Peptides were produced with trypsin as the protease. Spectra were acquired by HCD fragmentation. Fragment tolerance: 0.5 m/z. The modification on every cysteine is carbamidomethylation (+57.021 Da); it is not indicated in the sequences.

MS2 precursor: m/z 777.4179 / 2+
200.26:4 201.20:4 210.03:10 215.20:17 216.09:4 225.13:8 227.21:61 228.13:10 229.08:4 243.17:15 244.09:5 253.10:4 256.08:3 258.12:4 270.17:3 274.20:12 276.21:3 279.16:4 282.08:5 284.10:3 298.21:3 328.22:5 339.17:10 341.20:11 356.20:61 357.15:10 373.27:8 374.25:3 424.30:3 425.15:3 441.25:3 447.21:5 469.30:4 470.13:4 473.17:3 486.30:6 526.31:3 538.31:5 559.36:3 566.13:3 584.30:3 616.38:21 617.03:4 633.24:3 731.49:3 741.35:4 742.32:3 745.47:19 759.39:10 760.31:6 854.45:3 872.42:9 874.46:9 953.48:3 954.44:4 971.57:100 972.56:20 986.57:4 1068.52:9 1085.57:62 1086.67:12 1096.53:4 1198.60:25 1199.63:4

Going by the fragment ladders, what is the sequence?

The precursor appears at m/z 777.4179 with charge 2+; its neutral mass is 1552.821 Da.

From a start of water plus a proton (19.018), the y ions read from the C-terminal end:
y2 274.20: +255.18 = a gap that may be R + V (this step gives no order)
y3 373.27: +99.07 = V
y4 559.36: +186.09 = W
y5 616.38: +57.02 = G
y6 745.47: +129.09 = E
y7 874.46: +128.99 = E
y8 971.57: +97.11 = P
y9 1085.57: +114.00 = N
y10 1198.60: +113.03 = L/I
Delta mass, final y ion to intact peptide (MH+): 355.23 = unidentified residues

b series, N-terminal residue first, counted from a proton (1.007):
b2 227.21: +226.20 = a gap that may be E + P, or L/I + L/I (this step gives no order)
b3 356.20: +128.99 = E
b4 469.30: +113.10 = L/I

Together the steps give (226.20 Da)ELNPEEGWV(255.18 Da), with each open stretch written as its mass. Read L as L or I.

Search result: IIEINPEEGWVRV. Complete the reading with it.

226.20 = II (calculated 226.168)
255.18 = RV (calculated 255.170)
The whole peptide comes to 1552.825 Da, against 1552.821 measured.

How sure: high, 99%
Identified fragments: {"227.21": "b(2)", "274.20": "y(2)", "328.22": "a(3)", "339.17": "b(3)-NH3", "356.20": "b(3)", "357.15": "b(3) isotope", "373.27": "y(3)", "441.25": "a(4)", "469.30": "b(4)", "486.30": "y(8) 2+", "559.36": "y(4)", "616.38": "y(5)", "745.47": "y(6)", "874.46": "y(7)", "953.48": "y(8)-H2O", "954.44": "y(8)-NH3", "971.57": "y(8)", "972.56": "y(8) isotope", "1068.52": "y(9)-NH3", "1085.57": "y(9)", "1086.67": "y(9) isotope", "1198.60": "y(10)", "1199.63": "y(10) isotope"}